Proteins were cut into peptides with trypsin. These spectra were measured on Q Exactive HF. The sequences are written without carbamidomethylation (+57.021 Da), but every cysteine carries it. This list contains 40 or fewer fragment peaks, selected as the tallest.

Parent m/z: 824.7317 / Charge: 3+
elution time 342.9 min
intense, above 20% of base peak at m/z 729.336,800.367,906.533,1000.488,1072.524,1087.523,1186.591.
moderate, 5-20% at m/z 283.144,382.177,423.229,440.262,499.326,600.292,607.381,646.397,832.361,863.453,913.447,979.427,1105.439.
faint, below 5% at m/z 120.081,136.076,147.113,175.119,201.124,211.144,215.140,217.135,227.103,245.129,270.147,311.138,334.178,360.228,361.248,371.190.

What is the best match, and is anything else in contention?
FYAVSTVLCNMVSSLAECPPAR
Certainty: 99%

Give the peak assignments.
120.081 imm(F), 136.076 imm(Y), 175.119 y1, 201.124 int TV, 283.144 a2, 311.138 b2, 334.178 int YAV, 382.177 b3, 440.262 y4, 600.292 y5, 729.336 y6, 800.367 y7, 913.447 y8, 1000.488 y9, 1072.524 y20-H2O++, 1087.523 y10, 1186.591 y11